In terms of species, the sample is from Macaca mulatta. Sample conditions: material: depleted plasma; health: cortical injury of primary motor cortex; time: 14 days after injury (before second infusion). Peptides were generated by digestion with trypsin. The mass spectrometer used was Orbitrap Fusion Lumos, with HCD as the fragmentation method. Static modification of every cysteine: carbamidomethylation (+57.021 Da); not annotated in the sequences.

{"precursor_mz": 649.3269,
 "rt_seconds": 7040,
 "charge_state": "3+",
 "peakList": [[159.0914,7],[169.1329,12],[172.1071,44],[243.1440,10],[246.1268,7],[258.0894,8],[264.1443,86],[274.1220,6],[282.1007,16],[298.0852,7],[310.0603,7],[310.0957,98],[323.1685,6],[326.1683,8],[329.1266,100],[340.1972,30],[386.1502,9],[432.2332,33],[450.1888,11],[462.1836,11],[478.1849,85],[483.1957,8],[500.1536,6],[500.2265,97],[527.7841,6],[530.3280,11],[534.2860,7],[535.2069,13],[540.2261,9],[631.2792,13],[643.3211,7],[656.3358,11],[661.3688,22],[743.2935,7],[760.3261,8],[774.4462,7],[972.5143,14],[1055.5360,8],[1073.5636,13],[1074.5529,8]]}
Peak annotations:
y4	530.3280
y5 +M	661.3688
y6 +I	774.4462
y8 +TN(-17.03)	972.5143
y9 +T	1073.5636
b7	760.3261
b7-NH3	743.2935
precursor-H2O+++	643.3211
Likeliest peptide: NNKDSNSLTTN(-17.03)IMEILR, 40%; or another sequence or form, 60%
Precursor neutral mass: 1944.959 Da